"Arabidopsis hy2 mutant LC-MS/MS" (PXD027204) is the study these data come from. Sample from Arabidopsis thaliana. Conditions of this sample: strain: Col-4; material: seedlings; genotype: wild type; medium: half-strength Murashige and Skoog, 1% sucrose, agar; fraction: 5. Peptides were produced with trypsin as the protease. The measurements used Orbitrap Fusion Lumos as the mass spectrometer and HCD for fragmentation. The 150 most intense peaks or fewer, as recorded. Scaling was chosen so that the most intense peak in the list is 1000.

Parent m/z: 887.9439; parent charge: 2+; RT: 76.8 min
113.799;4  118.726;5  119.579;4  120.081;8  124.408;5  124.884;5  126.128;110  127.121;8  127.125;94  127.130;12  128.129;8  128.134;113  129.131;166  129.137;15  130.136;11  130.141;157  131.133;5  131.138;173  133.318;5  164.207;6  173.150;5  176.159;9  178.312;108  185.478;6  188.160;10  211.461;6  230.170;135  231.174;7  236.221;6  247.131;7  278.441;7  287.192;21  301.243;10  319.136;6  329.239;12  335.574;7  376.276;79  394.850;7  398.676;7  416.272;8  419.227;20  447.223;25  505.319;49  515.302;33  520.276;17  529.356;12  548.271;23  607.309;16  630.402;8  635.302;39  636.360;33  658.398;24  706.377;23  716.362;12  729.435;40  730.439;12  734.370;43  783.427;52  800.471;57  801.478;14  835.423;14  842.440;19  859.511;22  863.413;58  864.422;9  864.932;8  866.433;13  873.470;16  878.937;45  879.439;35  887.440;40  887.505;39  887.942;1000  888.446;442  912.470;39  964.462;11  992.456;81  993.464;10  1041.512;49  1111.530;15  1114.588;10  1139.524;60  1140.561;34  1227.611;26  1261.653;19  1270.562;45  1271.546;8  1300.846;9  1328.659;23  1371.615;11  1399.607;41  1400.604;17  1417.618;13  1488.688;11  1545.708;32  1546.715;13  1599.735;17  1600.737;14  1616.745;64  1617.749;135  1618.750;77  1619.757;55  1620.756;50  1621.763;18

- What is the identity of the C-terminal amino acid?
  Residue: lysine (K).

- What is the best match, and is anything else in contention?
  1) [TMT6plex]-GC[Carbamidomethyl]TSVEEFMEK[TMT6plex] - 99%

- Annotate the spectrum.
  887.942 (precursor^2); 888.446 (precursor^2 M+1); 131.138 (tag reporter); 129.131 (tag reporter); 130.141 (tag reporter); 230.170 (whole tag); 128.134 (tag reporter); 126.128 (tag reporter); 127.125 (tag reporter); 992.456 (b7); 376.276 (y1); 1139.524 (b8); 863.413 (b6); 783.427 (y4); 1041.512 (y6); 505.319 (y2); 1270.562 (b9); 878.937 (precursor-18^2); 734.370 (b5); 1399.607 (b10); 635.302 (b4); 912.470 (y5); 879.439 (precursor-18^2 M+1); 636.360 (y3); 1227.611 (y8); 447.223 (b2); 706.377 (a5); 1328.659 (y9); 548.271 (b3); 287.192 (b1); 419.227 (a2); 1400.604 (b10 M+1); 520.276 (a3); 607.309 (a4); 129.137 (tag reporter); 1111.530 (a8); 835.423 (a6); 127.130 (tag reporter); 716.362 (b5-18); 964.462 (a7); 130.136 (tag reporter); 1488.688 (y10); 1371.615 (a10); 993.464 (b7 M+1); 864.422 (b6 M+1); 120.081 (immonium F); 127.121 (tag reporter); 128.129 (tag reporter); 231.174 (whole tag M+1); 131.133 (tag reporter)
Probable co-eluting peptide: [TMT6plex]-VADFPNPVASSISSR/2 at m/z 888.48, with 515.302 (b3); 873.470 (b6); 1114.588 (y11); 1261.653 (y12)